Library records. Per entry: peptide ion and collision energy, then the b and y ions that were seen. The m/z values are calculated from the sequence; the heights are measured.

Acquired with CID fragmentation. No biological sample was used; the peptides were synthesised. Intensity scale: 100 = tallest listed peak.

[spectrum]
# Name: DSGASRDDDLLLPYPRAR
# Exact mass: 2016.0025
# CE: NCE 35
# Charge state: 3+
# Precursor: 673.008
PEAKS
549.843 : 100 y9^2+
759.426 : 87 y6
919.339 : 63 b9
380.217 : 50 y6^2+
607.356 : 40 y10^2+
804.312 : 30 b8
1145.507 : 30 b11
1032.423 : 27 b10
436.759 : 20 y7^2+
499.310 : 13 y4
1258.591 : 13 b12
629.799 : 10 b12^2+
689.285 : 10 b7
722.383 : 10 y12^2+
872.510 : 10 y7
921.953 : 10 b17^2+
493.301 : 7 y8^2+
573.257 : 7 b11^2+
574.258 : 7 b6
662.373 : 7 y5
664.870 : 7 y11^2+
886.434 : 7 b16^2+
907.979 : 7 y16^2+
516.715 : 3 b10^2+

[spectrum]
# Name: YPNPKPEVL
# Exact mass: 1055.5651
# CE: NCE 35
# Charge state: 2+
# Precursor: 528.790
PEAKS
463.243 : 100 b8^2+
447.258 : 69 y8^2+
682.413 : 43 y6
796.456 : 27 y7
925.478 : 25 b8
261.123 : 15 b2
375.166 : 14 b3
472.219 : 14 b4
826.409 : 14 b7
398.732 : 13 y7^2+
457.266 : 11 y4
600.314 : 7 b5
231.170 : 5 y2
585.361 : 5 y5
413.708 : 4 b7^2+
893.509 : 4 y8
341.710 : 3 y6^2+

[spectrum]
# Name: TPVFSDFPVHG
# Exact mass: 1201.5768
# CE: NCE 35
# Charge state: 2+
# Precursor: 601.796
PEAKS
564.280 : 100 b10^2+
758.347 : 78 y7
905.415 : 78 y8
556.288 : 59 y5
551.272 : 49 y10^2+
298.176 : 32 b3
409.219 : 27 y4
647.304 : 27 b6
445.245 : 24 b4
990.493 : 24 b9
1004.484 : 22 y9
213.098 : 20 y2
671.315 : 20 y6
794.372 : 15 b7
453.211 : 12 y8^2+
502.745 : 12 y9^2+
199.108 : 7 b2
312.167 : 5 y3
532.277 : 5 b5

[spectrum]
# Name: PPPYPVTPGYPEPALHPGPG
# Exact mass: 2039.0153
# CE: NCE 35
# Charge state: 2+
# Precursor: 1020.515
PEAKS
971.989 : 100 y19^2+
971.495 : 82 y10
857.435 : 69 b16^2+
1288.632 : 65 y13
923.462 : 54 y18^2+
1713.864 : 40 b16
934.473 : 29 b18^2+
745.399 : 28 y8
1576.805 : 28 b15
1585.801 : 27 y16
1295.631 : 26 b12
793.404 : 23 y16^2+
1069.535 : 19 b10
327.166 : 17 y4
455.229 : 17 b4
752.398 : 15 b7
906.472 : 15 b9
644.820 : 11 y13^2+
1389.680 : 11 y14
1845.917 : 9 y18
651.350 : 7 b6
1191.579 : 6 y12
1463.721 : 6 b14
464.225 : 4 y5
982.999 : 4 b19^2+
695.344 : 3 y14^2+
849.451 : 3 b8
874.442 : 3 y9
1134.558 : 3 y11
1166.588 : 3 b11
1392.683 : 3 b13
577.309 : 2 y6
648.346 : 2 y7
1488.748 : 2 y15
552.282 : 1 b5

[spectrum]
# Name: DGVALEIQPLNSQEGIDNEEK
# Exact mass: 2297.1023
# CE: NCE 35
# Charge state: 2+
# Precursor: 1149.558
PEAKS
1472.686 : 100 y13
826.430 : 20 b8
698.372 : 17 b7
1600.745 : 17 y14
585.288 : 13 b6
804.373 : 13 y7
634.268 : 12 y5
1262.550 : 11 y11
933.416 : 8 y8
1713.829 : 8 y15
978.481 : 6 y17^2+
1014.000 : 6 y18^2+
1664.849 : 6 b16
1036.567 : 5 b10
1494.743 : 5 b14
1842.872 : 5 y16
519.241 : 4 y4
456.245 : 3 b5
1061.475 : 3 y9
1092.045 : 3 y20^2+
1237.642 : 3 b12
1365.701 : 3 b13
747.352 : 2 y6
1375.634 : 2 y12
1779.876 : 2 b17
923.483 : 1 b9
1063.534 : 1 y19^2+

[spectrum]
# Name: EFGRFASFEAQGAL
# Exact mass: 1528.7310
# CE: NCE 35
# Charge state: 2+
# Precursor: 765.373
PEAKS
699.826 : 100 b13^2+
700.852 : 33 y13^2+
708.346 : 24 b6
942.447 : 24 b8
1071.489 : 21 b9
635.796 : 16 b11^2+
664.307 : 16 b12^2+
1142.526 : 16 b10
588.299 : 13 y6
1270.585 : 13 b11
627.317 : 12 y12^2+
822.399 : 12 y8
795.378 : 11 b7
735.367 : 10 y7
459.256 : 9 y5
388.219 : 7 y4
637.309 : 7 b5
1253.627 : 7 y12
571.767 : 5 b10^2+
490.241 : 4 b4
260.160 : 3 y3
893.436 : 3 y9
1040.505 : 3 y10
536.248 : 2 b9^2+
1327.607 : 1 b12

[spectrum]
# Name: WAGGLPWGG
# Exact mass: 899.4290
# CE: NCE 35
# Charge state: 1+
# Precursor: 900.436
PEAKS
416.193 : 100 y4
768.383 : 28 b7
825.404 : 16 b8
485.251 : 11 b5
643.320 : 11 y7
529.277 : 6 y5
319.140 : 3 y3
582.303 : 3 b6
714.357 : 2 y8

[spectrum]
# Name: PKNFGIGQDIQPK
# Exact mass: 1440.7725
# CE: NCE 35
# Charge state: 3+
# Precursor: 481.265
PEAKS
600.335 : 100 y5
657.372 : 73 b6
785.415 : 62 y7
244.166 : 41 y2
672.867 : 28 y12^2+
728.394 : 25 y6
599.814 : 24 b11^2+
393.211 : 22 y7^2+
226.155 : 16 b2
421.730 : 16 b8^2+
544.288 : 16 b5
329.190 : 15 b6^2+
364.701 : 14 y6^2+
449.753 : 14 y8^2+
485.308 : 11 y4
372.224 : 10 y3
714.393 : 10 b7
186.616 : 8 y3^2+
357.700 : 8 b7^2+
535.785 : 8 b10^2+
608.820 : 8 y11^2+
648.341 : 8 b12^2+
340.198 : 7 b3
551.798 : 7 y10^2+
487.266 : 5 b4
147.113 : 2 y1
243.158 : 2 y4^2+
842.452 : 2 b8
898.499 : 2 y8
957.479 : 2 b9
300.671 : 1 y5^2+
955.521 : 1 y9

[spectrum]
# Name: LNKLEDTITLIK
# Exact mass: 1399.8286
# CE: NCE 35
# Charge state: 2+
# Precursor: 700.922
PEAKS
1045.614 : 100 y9
587.413 : 95 y5
932.530 : 95 y8
688.460 : 38 y6
644.380 : 32 y11^2+
469.313 : 30 b4
803.487 : 30 y7
713.383 : 18 b6
356.229 : 17 b3
1254.730 : 16 b11
474.329 : 15 y4
598.356 : 13 b5
1141.646 : 11 b10
1173.709 : 11 y10
927.515 : 10 b8
627.869 : 9 b11^2+
260.197 : 7 y2
1028.562 : 7 b9
228.134 : 6 b2
373.281 : 6 y3
571.327 : 6 b10^2+
814.430 : 4 b7
357.195 : 2 b6^2+
466.769 : 2 y8^2+
514.785 : 2 b9^2+
407.719 : 1 b7^2+

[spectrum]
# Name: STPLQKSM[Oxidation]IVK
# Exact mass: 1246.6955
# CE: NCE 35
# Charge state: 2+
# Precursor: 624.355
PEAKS
530.315 : 100 y9^2+
593.333 : 9 y5
721.428 : 5 y6
849.486 : 5 y7
1059.623 : 5 y9
1101.597 : 4 b10
580.839 : 2 y10^2+
1002.529 : 2 b9
246.181 : 1 y2
506.301 : 1 y4
889.445 : 1 b8
962.570 : 1 y8

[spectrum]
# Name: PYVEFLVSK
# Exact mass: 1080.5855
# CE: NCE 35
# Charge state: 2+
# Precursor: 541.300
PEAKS
821.477 : 100 y7
722.408 : 41 y6
261.123 : 33 b2
984.540 : 23 y8
593.366 : 15 y5
360.192 : 11 b3
489.234 : 10 b4
234.145 : 9 y2
749.387 : 8 b6
446.297 : 6 y4
848.455 : 6 b7
333.213 : 5 y3
636.303 : 4 b5
492.774 : 3 y8^2+
935.487 : 2 b8

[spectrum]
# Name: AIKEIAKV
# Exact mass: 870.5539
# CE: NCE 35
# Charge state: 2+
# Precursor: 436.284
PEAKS
344.224 : 100 y6^2+
377.745 : 99 b7^2+
687.440 : 84 y6
626.387 : 81 b6
313.697 : 73 b6^2+
559.345 : 61 y5
754.482 : 31 b7
430.302 : 26 y4
185.128 : 24 b2
442.266 : 24 b4
400.766 : 21 y7^2+
555.350 : 21 b5
246.181 : 20 y2
317.218 : 16 y3
313.223 : 9 b3
800.524 : 1 y7

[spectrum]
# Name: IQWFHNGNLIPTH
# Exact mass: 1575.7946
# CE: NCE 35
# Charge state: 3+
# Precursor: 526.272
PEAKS
668.333 : 100 y11^2+
467.261 : 25 y4
354.177 : 24 y3
555.778 : 17 b9^2+
499.236 : 16 b8^2+
242.150 : 12 b2
501.759 : 10 y9^2+
612.320 : 9 b10^2+
732.363 : 9 y12^2+
413.703 : 8 b6^2+
575.298 : 6 b4
660.846 : 6 b11^2+
580.345 : 5 y5
428.229 : 4 b3
442.214 : 3 b7^2+
712.357 : 3 b5
751.410 : 3 y7
356.682 : 2 b5^2+
433.230 : 2 y8^2+
694.388 : 2 y6
711.370 : 2 b12^2+
1110.548 : 2 b9
156.077 : 1 y1
997.464 : 1 b8